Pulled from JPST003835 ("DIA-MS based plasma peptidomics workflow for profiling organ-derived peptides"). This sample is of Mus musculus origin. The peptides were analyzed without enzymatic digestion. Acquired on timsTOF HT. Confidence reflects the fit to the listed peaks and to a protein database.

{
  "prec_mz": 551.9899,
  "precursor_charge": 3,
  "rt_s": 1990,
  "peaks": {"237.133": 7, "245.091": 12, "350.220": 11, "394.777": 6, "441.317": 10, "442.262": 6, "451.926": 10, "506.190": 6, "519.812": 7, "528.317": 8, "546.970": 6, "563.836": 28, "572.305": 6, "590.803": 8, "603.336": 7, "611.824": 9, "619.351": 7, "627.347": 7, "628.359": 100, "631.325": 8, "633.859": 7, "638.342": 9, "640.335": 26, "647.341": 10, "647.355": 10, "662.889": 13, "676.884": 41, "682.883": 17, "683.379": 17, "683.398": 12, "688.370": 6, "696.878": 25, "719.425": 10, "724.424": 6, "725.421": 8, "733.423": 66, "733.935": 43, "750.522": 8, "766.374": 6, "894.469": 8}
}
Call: AKKIPIVSSMAEPLVA
Match probability: 0.90
Mods: none; Chemical formula: C75H132N18O21S; Theoretical neutral mass: 1652.9535 Da; Share of listed intensity explained: 44%; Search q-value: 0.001; Observed mass: 1652.948 Da
Labelled peaks: 441.32 [b4]; 750.52 [b7]; 528.32 [b10++]; 563.84 [b11++]; 628.36 [b12++]; 676.88 [b13++]; 733.42 [b14++]; 619.35 [b12-H2O++]; 724.42 [b14-H2O++]